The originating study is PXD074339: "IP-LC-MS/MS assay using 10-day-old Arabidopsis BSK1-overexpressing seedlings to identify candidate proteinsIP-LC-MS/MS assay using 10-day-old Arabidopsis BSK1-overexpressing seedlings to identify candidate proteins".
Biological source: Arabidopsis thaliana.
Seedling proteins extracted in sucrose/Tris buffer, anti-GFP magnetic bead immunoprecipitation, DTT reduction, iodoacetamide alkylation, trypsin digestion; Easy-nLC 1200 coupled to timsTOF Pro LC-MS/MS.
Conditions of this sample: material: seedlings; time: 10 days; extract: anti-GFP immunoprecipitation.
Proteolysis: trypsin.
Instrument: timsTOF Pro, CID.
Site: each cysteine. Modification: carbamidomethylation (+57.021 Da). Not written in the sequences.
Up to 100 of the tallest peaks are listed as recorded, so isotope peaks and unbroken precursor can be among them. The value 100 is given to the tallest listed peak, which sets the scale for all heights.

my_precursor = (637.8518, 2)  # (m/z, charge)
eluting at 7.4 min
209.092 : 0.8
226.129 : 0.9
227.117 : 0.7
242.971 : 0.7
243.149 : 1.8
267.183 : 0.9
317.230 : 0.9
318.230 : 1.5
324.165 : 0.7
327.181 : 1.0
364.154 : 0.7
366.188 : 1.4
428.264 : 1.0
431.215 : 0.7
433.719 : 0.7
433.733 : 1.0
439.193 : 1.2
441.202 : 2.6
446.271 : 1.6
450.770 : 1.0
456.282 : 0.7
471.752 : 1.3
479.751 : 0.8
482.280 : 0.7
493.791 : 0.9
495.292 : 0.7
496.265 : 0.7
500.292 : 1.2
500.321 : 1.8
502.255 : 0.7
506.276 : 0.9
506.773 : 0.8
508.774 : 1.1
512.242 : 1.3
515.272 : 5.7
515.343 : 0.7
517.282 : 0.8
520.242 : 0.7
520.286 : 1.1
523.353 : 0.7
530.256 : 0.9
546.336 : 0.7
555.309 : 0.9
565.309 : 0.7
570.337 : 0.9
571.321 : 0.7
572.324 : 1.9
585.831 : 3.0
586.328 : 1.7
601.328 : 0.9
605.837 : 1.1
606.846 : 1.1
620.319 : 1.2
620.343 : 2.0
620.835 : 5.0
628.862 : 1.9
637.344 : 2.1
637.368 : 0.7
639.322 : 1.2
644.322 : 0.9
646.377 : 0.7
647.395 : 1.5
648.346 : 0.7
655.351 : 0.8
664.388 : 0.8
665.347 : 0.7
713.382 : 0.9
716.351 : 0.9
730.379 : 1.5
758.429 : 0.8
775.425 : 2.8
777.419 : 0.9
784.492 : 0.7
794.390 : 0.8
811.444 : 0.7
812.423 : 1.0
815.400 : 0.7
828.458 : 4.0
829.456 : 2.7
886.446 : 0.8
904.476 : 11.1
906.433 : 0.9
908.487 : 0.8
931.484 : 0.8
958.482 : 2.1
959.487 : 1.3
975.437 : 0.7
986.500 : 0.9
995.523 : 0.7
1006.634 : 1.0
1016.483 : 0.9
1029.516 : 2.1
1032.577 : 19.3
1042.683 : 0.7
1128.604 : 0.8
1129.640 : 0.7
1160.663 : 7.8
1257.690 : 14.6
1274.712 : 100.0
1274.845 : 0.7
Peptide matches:
1) NKKEETVEAVK (prob. 99%)
Chemical formula: C54H95N15O20
Theoretical neutral mass: 1273.6878 Da
Intensity explained: 63%
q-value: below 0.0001
Observed mass: 1273.689 Da
Stretches of unproven order: none
Labelled peaks:
- 243.149: b2
- 428.264: y4-H2O
- 446.271: y4
- 479.751: b8²⁺
- 482.280: b4-H2O
- 500.292: b4
- 515.272: b9²⁺
- 572.324: y10-NH3²⁺
- 628.862: precursor-H2O²⁺
- 646.377: y6
- 730.379: b6
- 775.425: y7
- 811.444: b7-H2O
- 812.423: b7-NH3
- 886.446: y8-H2O
- 904.476: y8
- 958.482: b8
- 959.487: b8+i
- 1029.516: b9
- 1032.577: y9
- 1128.604: b10
- 1160.663: y10
- 1274.712: precursor